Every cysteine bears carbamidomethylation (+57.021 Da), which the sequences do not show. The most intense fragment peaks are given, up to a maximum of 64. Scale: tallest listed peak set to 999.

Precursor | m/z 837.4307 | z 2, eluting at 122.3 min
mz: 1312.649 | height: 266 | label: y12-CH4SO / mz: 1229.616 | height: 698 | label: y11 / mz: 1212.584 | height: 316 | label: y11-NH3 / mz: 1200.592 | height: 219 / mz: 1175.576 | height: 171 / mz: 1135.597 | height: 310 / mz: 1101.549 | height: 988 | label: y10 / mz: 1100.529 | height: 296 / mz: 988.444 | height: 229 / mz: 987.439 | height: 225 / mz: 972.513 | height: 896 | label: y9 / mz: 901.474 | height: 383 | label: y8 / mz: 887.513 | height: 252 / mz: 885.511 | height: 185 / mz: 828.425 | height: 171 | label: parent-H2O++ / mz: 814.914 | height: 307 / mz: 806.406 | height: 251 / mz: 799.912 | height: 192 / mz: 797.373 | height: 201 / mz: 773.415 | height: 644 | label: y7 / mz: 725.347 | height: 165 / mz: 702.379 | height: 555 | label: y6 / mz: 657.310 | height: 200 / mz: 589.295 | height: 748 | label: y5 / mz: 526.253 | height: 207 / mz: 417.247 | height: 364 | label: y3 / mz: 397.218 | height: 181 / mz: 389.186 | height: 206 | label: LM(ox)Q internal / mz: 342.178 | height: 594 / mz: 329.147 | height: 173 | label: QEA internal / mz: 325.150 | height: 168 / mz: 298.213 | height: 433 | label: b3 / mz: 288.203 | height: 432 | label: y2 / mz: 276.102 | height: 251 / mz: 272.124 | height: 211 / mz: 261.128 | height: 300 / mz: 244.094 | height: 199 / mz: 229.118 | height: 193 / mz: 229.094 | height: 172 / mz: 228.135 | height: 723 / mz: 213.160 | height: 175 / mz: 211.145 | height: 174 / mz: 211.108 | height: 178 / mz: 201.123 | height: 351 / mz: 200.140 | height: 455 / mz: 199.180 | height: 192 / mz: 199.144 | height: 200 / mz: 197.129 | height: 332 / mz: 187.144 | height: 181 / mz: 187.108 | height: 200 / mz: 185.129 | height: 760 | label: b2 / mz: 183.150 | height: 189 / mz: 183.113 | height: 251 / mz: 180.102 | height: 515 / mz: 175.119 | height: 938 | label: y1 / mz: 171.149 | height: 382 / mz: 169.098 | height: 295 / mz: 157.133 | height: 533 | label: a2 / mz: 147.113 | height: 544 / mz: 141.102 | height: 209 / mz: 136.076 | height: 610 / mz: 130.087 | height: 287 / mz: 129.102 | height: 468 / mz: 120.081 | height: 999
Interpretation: AILM(ox)QEAQALGDEIR
ID confidence: secure, 99%
Next best: none close
Mods: oxidation on M4
Molecular formula: C70H120N20O25S
Calculated monoisotopic mass: 1672.8454 Da
Precursor mass error: +0.9 ppm
Matched intensity: 41%
Bonds covered: 12 of 14
Organism: Caenorhabditis elegans
Measured neutral mass: 1672.847 Da
Order taken from the database: A1-I2, G11-D12
Further peaks fit a co-eluting peptide: LNNMVLFDQATYDK (2+), giving 147.113 = y1 | 228.135 = b2 | 342.178 = b3 | 526.253 = y4 | 725.347 = y6 | 987.439 = y8 | 1100.529 = y9

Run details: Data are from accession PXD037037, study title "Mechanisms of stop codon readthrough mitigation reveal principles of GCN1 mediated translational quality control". Species listed for the study: Caenorhabditis elegans and Homo sapiens. The digestion used trypsin. These are HCD spectra acquired on Q Exactive HF.